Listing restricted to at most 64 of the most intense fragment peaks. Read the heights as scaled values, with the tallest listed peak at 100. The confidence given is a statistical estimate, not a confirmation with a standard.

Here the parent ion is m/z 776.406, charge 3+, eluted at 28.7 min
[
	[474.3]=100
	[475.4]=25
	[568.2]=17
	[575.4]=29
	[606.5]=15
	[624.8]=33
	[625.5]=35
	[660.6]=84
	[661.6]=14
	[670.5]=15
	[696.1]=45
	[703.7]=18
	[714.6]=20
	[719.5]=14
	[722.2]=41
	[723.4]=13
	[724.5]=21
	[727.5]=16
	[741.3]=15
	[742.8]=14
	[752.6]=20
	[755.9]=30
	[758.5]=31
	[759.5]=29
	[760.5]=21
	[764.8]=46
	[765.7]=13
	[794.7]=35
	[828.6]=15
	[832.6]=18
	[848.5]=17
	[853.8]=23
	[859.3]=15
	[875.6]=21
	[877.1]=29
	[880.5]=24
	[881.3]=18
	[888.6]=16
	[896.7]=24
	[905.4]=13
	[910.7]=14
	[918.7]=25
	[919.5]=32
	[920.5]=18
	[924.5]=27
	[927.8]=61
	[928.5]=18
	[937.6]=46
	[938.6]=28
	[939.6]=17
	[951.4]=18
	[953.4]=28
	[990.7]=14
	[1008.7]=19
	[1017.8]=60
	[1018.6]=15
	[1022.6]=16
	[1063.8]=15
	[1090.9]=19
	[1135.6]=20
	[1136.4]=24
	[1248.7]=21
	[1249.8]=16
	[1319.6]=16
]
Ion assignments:
y4+: 474.3
y4+ M+1: 475.4
y5+: 575.4
b10++: 624.8
b11++: 660.6
b12++: 696.1
y6+: 722.2
y6+ M+1: 723.4
b13++: 724.5
b15-H2O++: 794.7
b7+: 875.6
b16++: 877.1
y8+: 880.5
b17-H2O++: 918.7
y9-H2O+: 919.5
b17++: 927.8
y9+: 937.6
y9+ M+1: 938.6
y10+: 1008.7
b8+: 1022.6
y20++ or b20++: 1090.9
b9+: 1135.6
b10+: 1248.7
b10+ M+1: 1249.8
Best match: FQELEDLFLLAAGTGFTPMVK (very high, 99%)
PTMs: none; Calculated monoisotopic mass: 2326.1919 Da; Bond coverage: 10 of 20; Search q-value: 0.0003; From protein: Cytochrome b5 reductase 4 (CYB5R4, Q7L1T6); Position in protein: 387-407; Measured neutral mass: 2326.196 Da

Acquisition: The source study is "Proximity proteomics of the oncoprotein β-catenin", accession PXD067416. The sample was taken from Homo sapiens. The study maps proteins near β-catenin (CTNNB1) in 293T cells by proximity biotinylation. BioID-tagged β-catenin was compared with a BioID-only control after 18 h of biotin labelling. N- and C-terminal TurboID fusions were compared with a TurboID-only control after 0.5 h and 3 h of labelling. Sample details: strain: HEK293T; material: cells, streptavidin pull-down of biotinylated proteins; treatment: biotin; dose: 50 µM biotin; time: 18 h biotin labelling; medium: DMEM with 10% fetal bovine serum. Peptides were produced with trypsin as the protease. Data were collected with CID fragmentation on LTQ Orbitrap Velos. Expect fragment mass errors of up to 0.5 m/z.